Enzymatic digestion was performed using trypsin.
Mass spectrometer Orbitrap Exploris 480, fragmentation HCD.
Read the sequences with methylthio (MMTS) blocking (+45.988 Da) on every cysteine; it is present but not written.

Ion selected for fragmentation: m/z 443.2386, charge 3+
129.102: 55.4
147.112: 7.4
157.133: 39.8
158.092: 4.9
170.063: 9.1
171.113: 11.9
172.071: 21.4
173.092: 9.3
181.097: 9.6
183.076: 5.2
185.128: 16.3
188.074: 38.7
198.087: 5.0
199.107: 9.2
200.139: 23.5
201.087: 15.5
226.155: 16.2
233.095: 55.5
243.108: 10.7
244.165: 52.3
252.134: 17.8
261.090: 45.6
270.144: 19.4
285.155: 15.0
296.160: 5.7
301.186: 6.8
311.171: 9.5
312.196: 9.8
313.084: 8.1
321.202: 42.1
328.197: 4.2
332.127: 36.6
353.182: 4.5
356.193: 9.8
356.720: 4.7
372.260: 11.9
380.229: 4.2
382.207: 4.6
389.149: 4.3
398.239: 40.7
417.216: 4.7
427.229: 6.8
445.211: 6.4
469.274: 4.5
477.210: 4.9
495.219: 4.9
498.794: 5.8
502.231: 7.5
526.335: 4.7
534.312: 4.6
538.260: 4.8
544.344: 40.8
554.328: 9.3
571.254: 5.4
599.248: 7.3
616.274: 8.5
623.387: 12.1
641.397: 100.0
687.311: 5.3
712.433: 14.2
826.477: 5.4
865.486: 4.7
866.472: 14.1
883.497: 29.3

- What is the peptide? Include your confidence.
  #1 MEALGNAPTAKPK	secure

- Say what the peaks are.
  y1-H2O (129.10), y1 (147.11), int. AL-CO (157.13), int. LG (171.11), int. GN (172.07), int. TA (173.09), int. PT-H2O (181.10), int. EA-H2O (183.08), int. AL (185.13), int. PT (199.11), int. AK (200.14), int. EA (201.09), y2-H2O (226.16), a2 (233.10), int. GNA (243.11), y2 (244.17), int. APT-H2O (252.13), b2 (261.09), int. APT (270.14), int. LGN (285.16), int. TAK (301.19), y6-H2O++ (312.20), y6++ (321.20), b3 (332.13), int. ALGN (356.19), y7++ (356.72), y3 (372.26), int. PTAK (398.24), a4 (417.22), b4 (445.21), y10++ (498.79), b5 (502.23), y5-H2O (526.34), y11++ (534.31), y5 (544.34), b6-NH3 (599.25), b6 (616.27), y6-H2O (623.39), y6 (641.40), b7 (687.31), y7 (712.43), y8 (826.48), y9-H2O (865.49), y9-NH3 (866.47), y9 (883.50)

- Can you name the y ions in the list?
  y1, y2, y3, y5, y6, y7, y8, y9, y10 and y11.

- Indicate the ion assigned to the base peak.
  m/z 641.397: y6, the last 6 residues (PTAKPK), charge 1+.

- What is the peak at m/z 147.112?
  At m/z 147.112: y1, corresponding to the last residue (K), charge 1+.

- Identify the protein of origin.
  FK506-binding protein (AXG93_3719s1300, A0A176VMF6), residues 215 to 227; it is shared, with other genes numbering 1.